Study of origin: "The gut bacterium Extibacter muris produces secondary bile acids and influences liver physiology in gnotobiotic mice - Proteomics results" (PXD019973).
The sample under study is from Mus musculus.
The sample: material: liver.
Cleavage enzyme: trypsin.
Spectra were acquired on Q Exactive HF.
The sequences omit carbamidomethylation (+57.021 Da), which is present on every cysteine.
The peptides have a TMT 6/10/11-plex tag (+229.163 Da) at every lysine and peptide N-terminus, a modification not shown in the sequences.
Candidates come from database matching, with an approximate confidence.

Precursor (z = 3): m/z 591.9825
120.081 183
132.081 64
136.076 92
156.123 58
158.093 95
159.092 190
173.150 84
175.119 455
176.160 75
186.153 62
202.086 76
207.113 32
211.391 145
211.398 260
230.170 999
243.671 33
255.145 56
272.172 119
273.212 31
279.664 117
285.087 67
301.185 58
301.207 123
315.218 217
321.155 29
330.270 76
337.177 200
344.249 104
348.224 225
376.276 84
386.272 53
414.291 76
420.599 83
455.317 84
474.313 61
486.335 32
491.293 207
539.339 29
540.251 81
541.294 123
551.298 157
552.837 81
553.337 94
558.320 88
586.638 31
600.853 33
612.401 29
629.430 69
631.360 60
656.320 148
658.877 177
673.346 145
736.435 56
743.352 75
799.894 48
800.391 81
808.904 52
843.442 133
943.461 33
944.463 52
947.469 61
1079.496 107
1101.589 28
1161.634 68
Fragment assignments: y1 = 175.119, y3²⁺ = 348.224, y7 = 1101.589, y7²⁺ = 551.298, b1 = 386.272, b3 = 558.320, b3²⁺ = 279.664, b4 = 673.346, b4²⁺ = 337.177, b8 = 1079.496, b8²⁺ = 540.251, y1-NH3 = 158.093, y2-NH3 = 321.155, b3-NH3 = 541.294, b4-NH3 = 656.320, b5-NH3 = 743.352, imm(F) = 120.081, imm(Y) = 136.076, tag ion = 230.170
Best candidate: RGDDSFGDKYR
Certainty: high
Mods: only the fixed ones | Calculated monoisotopic mass: 1772.9211 Da | Precursor error: +2.6 ppm | Intensity explained: 48% | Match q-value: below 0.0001 | Taxon: Mus musculus | Residues whose order the peaks leave open: G2-D3, S5-D8, K9-Y10